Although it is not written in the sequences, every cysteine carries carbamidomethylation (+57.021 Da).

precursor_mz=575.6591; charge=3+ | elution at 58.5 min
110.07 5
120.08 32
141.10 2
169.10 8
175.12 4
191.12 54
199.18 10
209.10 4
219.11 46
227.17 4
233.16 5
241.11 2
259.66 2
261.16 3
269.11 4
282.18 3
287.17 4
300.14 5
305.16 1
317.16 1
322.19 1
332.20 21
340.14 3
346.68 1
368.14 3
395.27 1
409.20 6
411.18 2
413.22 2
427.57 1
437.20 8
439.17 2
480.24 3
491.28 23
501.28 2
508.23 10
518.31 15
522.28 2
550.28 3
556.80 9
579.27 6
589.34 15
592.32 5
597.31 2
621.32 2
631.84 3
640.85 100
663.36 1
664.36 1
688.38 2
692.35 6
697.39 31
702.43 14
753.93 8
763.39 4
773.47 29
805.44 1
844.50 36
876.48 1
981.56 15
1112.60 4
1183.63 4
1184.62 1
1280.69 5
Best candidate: AFILPAMHAALAPVFR [near certain, 99%]
Modifications: none | Chemical formula: C83H129N21O17S | Calculated mass: 1723.9596 Da | Cleavages seen: 13 of 15 | Observed mass: 1723.955 Da
Annotation: y12++ at 640.85 | a2+ at 191.12 | b2+ at 219.11 | y8+ at 844.50 | F immonium at 120.08 | y13++ at 697.39 | y7+ at 773.47 | y9++ at 491.28 | b3+ at 332.20 | y9+ at 981.56 | y4+ at 518.31 | y5+ at 589.34 | y6+ at 702.43 | internal PAMHA at 508.23 | internal IL-CO at 199.18 | y10++ at 556.80 | y14++ at 753.93 | internal PA at 169.10 | internal PAMH at 437.20 | internal PAMHAA at 579.27 | y11++ at 592.32 | y12+ at 1280.69 | H immonium at 110.07 | internal PAM at 300.14 | internal FI-CO at 233.16 | y10+ at 1112.60 | internal MH at 269.11 | internal IL at 227.17 | internal HA at 209.10 | y1+ at 175.12 | y11+ at 1183.63 | internal AMH at 340.14 | internal FI at 261.16 | internal LPA at 282.18 | y4++ at 259.66 | internal LPAM at 413.22 | internal PA-CO at 141.10 | y4-NH3+ at 501.28 | internal AMHA at 411.18 | internal MH-CO at 241.11 | y2-NH3+ at 305.16 | y2+ at 322.19 | internal ILPA at 395.27

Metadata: Experimental condition: run type: standard. The method of fragmentation was HCD. Origin: chemical peptide synthesis.